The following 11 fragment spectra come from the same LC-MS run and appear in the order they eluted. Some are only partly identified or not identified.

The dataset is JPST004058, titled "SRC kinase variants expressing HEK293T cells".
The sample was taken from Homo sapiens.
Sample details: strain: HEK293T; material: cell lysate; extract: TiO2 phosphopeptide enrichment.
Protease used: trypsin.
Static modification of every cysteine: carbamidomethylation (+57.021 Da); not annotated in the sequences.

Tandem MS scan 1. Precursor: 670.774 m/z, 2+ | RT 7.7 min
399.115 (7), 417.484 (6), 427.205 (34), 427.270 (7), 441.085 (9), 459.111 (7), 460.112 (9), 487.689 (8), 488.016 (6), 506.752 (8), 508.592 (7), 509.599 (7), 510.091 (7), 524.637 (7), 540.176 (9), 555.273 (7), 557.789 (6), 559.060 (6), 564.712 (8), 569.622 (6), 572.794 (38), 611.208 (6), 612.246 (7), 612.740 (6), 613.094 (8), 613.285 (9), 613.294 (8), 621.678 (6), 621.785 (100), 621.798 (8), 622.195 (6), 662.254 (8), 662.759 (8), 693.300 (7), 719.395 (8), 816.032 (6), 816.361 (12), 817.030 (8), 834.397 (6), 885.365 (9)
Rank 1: RNSS(+79.97)PPPS(+79.97)PNK
Assignment confidence: 50%
Not ruled out: RNS(+79.97)SPPPS(+79.97)PNK (confidence 10%)
Positional isomers that this scan does not fully resolve.
Peak assignments, assuming the first: 816.361 (y7); 427.205 (b4-H3PO4); 885.365 (b8-H3PO4); 621.785 (precursor-H3PO4++); 662.254 (precursor-NH3++); 662.759 (precursor-NH3++ isotope)

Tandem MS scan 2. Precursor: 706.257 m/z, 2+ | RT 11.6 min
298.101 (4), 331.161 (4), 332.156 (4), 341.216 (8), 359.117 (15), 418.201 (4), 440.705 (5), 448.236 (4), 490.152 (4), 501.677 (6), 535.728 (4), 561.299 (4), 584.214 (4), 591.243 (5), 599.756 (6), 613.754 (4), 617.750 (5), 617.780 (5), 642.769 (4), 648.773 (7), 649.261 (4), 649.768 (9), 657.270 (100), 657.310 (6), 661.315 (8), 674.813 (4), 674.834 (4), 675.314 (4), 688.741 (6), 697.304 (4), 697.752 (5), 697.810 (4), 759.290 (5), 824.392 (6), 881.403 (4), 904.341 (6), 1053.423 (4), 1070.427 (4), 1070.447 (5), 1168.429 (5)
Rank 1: DQDMYSDKS(+79.97)DK
Assignment confidence: 85%
Not ruled out: DQDMYS(+79.97)DKSDK (confidence 10%)
Positional isomers that this scan does not fully resolve.
Share of listed intensity explained: 58% | Protein's organism: Homo sapiens
Peak assignments, assuming the first: 759.290 (y6); 1168.429 (y9); 359.117 (b3); 490.152 (b4); 331.161 (y3-H3PO4); 661.315 (y6-H3PO4); 824.392 (y7-H3PO4); 904.341 (y7-H2O); 1070.447 (y9-H3PO4); 535.728 (y9-H3PO4++); 599.756 (y10-H3PO4++); 584.214 (b10-H3PO4++); 657.270 (precursor-H3PO4++); 697.752 (precursor-NH3++)

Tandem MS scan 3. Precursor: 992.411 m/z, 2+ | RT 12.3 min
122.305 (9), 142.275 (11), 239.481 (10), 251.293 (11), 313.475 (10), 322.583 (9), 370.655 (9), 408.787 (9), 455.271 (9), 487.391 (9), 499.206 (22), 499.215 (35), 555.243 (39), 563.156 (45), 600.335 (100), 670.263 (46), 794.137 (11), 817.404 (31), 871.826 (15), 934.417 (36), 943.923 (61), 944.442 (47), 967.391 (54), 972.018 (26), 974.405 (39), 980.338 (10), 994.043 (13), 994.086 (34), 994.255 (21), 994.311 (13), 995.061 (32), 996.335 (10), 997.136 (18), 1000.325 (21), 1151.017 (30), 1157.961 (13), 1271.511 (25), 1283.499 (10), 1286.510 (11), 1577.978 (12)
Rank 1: THCVGDSQSSASS(+79.97)PPATSK
Assignment confidence: 25%
Not ruled out: THCVGDSQSS(+79.97)ASSPPATSK (confidence 10%); THCVGDSQS(+79.97)SASSPPATSK (confidence 10%); THCVGDSQSSAS(+79.97)SPPATSK (confidence 5%)
Positional isomers that this scan does not fully resolve.
Peak assignments, assuming the first: 600.335 (y6); 555.243 (b5); 670.263 (b6); 1286.510 (b13-H3PO4)

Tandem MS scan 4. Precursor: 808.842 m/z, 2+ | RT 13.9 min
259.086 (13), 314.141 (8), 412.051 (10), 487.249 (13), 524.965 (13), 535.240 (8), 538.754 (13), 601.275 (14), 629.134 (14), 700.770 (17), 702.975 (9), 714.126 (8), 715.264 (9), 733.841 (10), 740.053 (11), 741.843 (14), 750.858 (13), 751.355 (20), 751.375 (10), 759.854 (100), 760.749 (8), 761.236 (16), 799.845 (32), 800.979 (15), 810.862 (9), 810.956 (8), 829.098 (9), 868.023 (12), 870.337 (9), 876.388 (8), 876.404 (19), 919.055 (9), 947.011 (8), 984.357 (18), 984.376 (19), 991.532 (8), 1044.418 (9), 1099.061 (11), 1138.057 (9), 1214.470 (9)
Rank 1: KADATSS(+79.97)QDSELER
Assignment confidence: 35%
Not ruled out: KADATS(+79.97)SQDSELER (confidence 20%)
Positional isomers that this scan does not fully resolve.
Peak assignments, assuming the first: 876.404 (y7); 487.249 (b5); 984.376 (b9); 1214.470 (y10-NH3); 700.770 (y12-NH3++); 759.854 (precursor-H3PO4++); 799.845 (precursor-H2O++)

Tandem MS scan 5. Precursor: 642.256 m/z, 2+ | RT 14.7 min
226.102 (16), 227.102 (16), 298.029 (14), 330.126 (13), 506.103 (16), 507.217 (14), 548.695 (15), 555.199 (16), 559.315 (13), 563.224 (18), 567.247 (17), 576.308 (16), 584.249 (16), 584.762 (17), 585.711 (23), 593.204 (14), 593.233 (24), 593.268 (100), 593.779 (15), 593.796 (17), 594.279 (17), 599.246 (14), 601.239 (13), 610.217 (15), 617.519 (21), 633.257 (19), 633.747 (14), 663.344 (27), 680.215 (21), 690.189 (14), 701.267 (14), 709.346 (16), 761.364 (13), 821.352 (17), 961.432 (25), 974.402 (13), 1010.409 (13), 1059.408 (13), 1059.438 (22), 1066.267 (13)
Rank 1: SHS(+79.97)DNSPNAFK
Assignment confidence: 70%
Not ruled out: SHSDNS(+79.97)PNAFK (confidence 20%)
Positional isomers that this scan does not fully resolve.
Protein's organism: Homo sapiens
Peak assignments, assuming the first: 576.308 (y5); 663.344 (y6); 1059.408 (y9); 961.432 (y9-H3PO4); 610.217 (b6-H3PO4); 690.189 (b6-H2O); 593.268 (precursor-H3PO4++); 633.257 (precursor-H2O++); 633.747 (precursor-NH3++)

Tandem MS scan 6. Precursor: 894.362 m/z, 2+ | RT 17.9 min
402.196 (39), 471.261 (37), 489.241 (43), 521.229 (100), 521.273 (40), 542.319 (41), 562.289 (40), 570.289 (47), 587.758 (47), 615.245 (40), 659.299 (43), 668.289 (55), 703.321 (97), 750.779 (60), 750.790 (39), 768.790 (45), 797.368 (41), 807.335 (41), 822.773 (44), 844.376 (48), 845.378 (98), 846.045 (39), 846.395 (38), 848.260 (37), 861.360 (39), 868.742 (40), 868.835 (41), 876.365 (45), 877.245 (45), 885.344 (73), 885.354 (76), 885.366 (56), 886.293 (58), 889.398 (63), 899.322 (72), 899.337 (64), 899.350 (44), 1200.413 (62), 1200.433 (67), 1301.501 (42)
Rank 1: SSINSVDGES(+79.97)PNGSSDR
Assignment confidence: 85%
Share of listed intensity explained: 30% | Protein's organism: Homo sapiens
Peak assignments: 521.229 (y5); 899.322 (y8); 1200.413 (y11); 750.779 (y14++); 402.196 (b4); 703.321 (b7); 889.398 (b9); 570.289 (b6-H2O); 885.354 (precursor-H2O++)

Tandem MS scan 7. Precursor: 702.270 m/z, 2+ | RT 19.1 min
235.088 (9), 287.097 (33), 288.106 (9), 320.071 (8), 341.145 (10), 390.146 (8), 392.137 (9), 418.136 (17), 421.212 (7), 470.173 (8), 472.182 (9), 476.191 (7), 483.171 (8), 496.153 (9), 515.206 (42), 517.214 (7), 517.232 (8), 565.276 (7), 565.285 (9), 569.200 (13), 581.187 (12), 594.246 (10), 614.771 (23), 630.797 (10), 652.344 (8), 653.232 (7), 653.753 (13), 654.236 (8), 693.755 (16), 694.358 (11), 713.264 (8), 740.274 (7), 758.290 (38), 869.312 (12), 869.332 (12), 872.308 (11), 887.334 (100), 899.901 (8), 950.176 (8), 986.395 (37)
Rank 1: DGNMVEENPY(+79.97)R
Assignment confidence: 99%
Share of listed intensity explained: 57% | Protein's organism: Homo sapiens
Peak assignments: 515.206 (y3); 758.290 (y5); 887.334 (y6); 287.097 (b3); 418.136 (b4); 517.214 (b5); 986.395 (b9); 740.274 (y5-H2O); 869.312 (y6-H2O); 872.308 (b8-NH3); 390.146 (a4); 693.755 (precursor-NH3++); 341.145 (int ENP)

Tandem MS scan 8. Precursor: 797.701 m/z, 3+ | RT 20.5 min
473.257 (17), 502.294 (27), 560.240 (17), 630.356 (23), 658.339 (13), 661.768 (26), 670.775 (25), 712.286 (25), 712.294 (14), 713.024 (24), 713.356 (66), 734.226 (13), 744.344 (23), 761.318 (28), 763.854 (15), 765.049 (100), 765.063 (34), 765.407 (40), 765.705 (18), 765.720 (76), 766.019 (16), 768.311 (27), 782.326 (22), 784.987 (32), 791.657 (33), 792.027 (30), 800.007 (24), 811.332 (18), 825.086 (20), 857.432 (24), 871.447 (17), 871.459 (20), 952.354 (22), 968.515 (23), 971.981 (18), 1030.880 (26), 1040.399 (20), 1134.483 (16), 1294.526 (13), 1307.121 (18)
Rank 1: SS(+79.97)PVNNHHSPGQTPTLGQPEAR
Assignment confidence: 30%
Not ruled out: SSPVNNHHS(+79.97)PGQTPTLGQPEAR (confidence 20%); S(+79.97)SPVNNHHSPGQTPTLGQPEAR (confidence 10%)
Positional isomers that this scan does not fully resolve.
Peak assignments, assuming the first: 871.459 (y8); 968.515 (y9); 713.024 (y20+++); 1040.399 (b9); 661.768 (b12++); 712.294 (b13++); 811.332 (b15++); 765.049 (precursor-H3PO4+++); 792.027 (precursor-NH3+++)

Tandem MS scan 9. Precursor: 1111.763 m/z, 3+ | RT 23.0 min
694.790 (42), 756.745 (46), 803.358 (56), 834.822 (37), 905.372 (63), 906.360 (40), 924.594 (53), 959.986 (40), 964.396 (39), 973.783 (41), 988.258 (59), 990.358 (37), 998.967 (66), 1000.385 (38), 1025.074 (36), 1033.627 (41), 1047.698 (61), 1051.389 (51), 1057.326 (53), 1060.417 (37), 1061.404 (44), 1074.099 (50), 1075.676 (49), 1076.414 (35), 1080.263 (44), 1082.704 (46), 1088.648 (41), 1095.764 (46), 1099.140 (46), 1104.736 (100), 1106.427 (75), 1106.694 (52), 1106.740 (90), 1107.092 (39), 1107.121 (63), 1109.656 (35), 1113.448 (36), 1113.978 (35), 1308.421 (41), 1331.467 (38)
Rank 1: GYNHGQGSYSYSNSY(+79.97)NSPGGGGGSDYNYESK
Assignment confidence: 15%
Not ruled out: GYNHGQGSYSY(+79.97)SNSYNSPGGGGGSDYNYESK (confidence 15%); GYNHGQGSY(+79.97)SYSNSYNSPGGGGGSDYNYESK (confidence 5%)
Positional isomers that this scan does not fully resolve.
Peak assignments, assuming the first: 803.358 (y6); 1060.417 (y20++); 1000.385 (y28+++); 964.396 (b9); 1051.389 (y20-H2O++)

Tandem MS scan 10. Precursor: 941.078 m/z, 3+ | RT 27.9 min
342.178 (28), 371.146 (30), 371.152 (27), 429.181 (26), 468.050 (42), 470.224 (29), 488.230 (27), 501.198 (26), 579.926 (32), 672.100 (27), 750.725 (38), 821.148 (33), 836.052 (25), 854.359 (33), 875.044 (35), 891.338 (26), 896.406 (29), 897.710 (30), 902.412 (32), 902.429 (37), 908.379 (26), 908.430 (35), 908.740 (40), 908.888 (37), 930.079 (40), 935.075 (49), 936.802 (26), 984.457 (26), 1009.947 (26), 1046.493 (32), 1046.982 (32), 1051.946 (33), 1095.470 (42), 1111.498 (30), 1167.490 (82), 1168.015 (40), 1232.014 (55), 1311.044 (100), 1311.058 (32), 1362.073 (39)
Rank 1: VTGTEGSSSTLVDYTSTSS(+79.97)TGGS(+79.97)PVRK
Assignment confidence: 10%
Not ruled out: VTGTEGSSSTLVDY(+79.97)TSTSSTGGS(+79.97)PVRK (confidence 10%); VTGTEGSSSTLVDYTSTS(+79.97)STGGS(+79.97)PVRK (confidence 5%); VTGTEGSSSTLVDYTS(+79.97)TSSTGGS(+79.97)PVRK (confidence 5%)
Positional isomers that this scan does not fully resolve.
Peak assignments, assuming the first: 1051.946 (y19++); 1095.470 (y20++); 1167.490 (y22++); 1232.014 (y23++); 1311.058 (y25++); 488.230 (b5); 1046.493 (y20-H3PO4++); 470.224 (b5-H2O); 908.430 (precursor-H3PO4+++); 935.075 (precursor-H2O+++)

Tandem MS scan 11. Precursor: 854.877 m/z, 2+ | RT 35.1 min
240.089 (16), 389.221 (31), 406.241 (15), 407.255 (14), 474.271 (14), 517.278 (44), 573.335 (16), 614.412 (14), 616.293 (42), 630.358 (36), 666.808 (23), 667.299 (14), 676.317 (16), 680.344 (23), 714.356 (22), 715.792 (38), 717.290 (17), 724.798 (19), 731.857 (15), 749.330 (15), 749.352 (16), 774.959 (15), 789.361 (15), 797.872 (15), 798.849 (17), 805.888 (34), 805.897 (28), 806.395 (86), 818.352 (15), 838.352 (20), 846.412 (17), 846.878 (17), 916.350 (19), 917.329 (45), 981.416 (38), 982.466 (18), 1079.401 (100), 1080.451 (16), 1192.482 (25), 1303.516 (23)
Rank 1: LFQQIYS(+79.97)DGSDEVK
Assignment confidence: 60%
Not ruled out: LFQQIYSDGS(+79.97)DEVK (confidence 35%)
Positional isomers that this scan does not fully resolve.
Protein's organism: Homo sapiens
Peak assignments, assuming the first: 749.330 (y7); 1079.401 (y9); 1192.482 (y10); 724.798 (y12++); 389.221 (b3); 517.278 (b4); 630.358 (b5); 616.293 (y6-H2O); 818.352 (y8-H3PO4); 981.416 (y9-H3PO4); 1303.516 (y11-NH3); 715.792 (y12-H2O++); 749.352 (y13-H3PO4++); 805.888 (precursor-H3PO4++)